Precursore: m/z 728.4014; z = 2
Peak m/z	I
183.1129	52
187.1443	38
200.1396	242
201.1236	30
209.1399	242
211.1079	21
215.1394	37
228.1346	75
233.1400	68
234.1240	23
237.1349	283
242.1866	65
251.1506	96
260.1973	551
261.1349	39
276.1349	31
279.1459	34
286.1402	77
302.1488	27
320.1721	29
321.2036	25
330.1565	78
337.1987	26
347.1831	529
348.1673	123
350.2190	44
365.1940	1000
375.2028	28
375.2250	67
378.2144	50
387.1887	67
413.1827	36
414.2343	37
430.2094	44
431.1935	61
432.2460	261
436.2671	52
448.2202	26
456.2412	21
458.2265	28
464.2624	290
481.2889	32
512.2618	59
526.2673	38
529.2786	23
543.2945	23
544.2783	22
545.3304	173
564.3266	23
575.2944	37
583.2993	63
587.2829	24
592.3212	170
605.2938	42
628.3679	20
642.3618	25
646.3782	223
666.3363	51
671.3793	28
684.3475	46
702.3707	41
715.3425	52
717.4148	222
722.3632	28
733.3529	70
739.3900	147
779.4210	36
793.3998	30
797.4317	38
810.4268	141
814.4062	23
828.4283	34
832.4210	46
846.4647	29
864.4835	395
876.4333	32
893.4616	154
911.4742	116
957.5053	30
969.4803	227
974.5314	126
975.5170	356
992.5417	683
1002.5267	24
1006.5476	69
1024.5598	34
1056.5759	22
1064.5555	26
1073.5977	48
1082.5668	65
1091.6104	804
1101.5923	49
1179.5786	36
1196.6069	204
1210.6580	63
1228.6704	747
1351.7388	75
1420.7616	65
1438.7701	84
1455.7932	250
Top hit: NLHVQFATLGDLK
Assignment confidence: 99%
Elemental formula: C66H106N18O19; Monoisotopic mass: 1454.7882 Da; Explained intensity: 83%; Backbone bonds with an ion: 11 of 12; Protein match: Coatomer subunit beta (SEC26, P41810); Position in protein: 772-784; Observed mass: 1454.788 Da; Order taken from the database: L12-K13
Explained peaks:
* 365.1940 = b(3)
* 1091.6104 = y(10)
* 1228.6704 = y(11)
* 992.5417 = y(9)
* 260.1973 = y(2)
* 347.1831 = b(3)-18
* 864.4835 = y(8)
* 975.5170 = y(9)-17
* 464.2624 = b(4)
* 237.1349 = internal HV
* 432.2460 = y(4)
* 1455.7932 = precursor
* 200.1396 = a(2)
* 209.1399 = internal HV-28
* 646.3782 = y(6)
* 717.4148 = y(7)
* 1196.6069 = b(11)
* 545.3304 = y(5)
* 592.3212 = b(5)
* 893.4616 = b(8)-18
* 739.3900 = b(6)
* 810.4268 = b(7)
* 974.5314 = y(9)-18
* 348.1673 = b(3)-17
* 911.4742 = b(8)
* 251.1506 = internal LH
* 286.1402 = internal LGD
* 228.1346 = b(2)
* 1006.5476 = b(9)-18
* 375.2250 = y(3)
* 387.1887 = internal TLGD
* 242.1866 = y(2)-18
* 1210.6580 = y(11)-18
* 512.2618 = internal HVQF
* 436.2671 = a(4)
* 1073.5977 = y(10)-18
* 350.2190 = internal LHV
* 187.1443 = internal TL-28
* 414.2343 = y(4)-18
* 575.2944 = b(5)-17
* 215.1394 = internal TL
* 1179.5786 = b(11)-17
* 1024.5598 = b(9)
* 276.1349 = internal QF
* 793.3998 = b(7)-17
* 375.2028 = internal VQF
* 671.3793 = y(12)^2+
* 722.3632 = b(6)-17
* 337.1987 = a(3)
* 1064.5555 = b(10)-17
* 448.2202 = internal QFAT
* 564.3266 = a(5)
* 211.1079 = b(2)-17
* 456.2412 = b(8)^2+
* 628.3679 = y(6)-18

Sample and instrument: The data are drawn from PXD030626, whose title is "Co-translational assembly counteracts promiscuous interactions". In terms of species, the sample is from Saccharomyces cerevisiae. Sample conditions: material: affinity pull-down eluate. The peptides come from proteins digested with trypsin. Instrument for these spectra: Orbitrap Fusion Lumos. Fragment peaks have been charge-reduced to 1+ wherever their charge could be determined.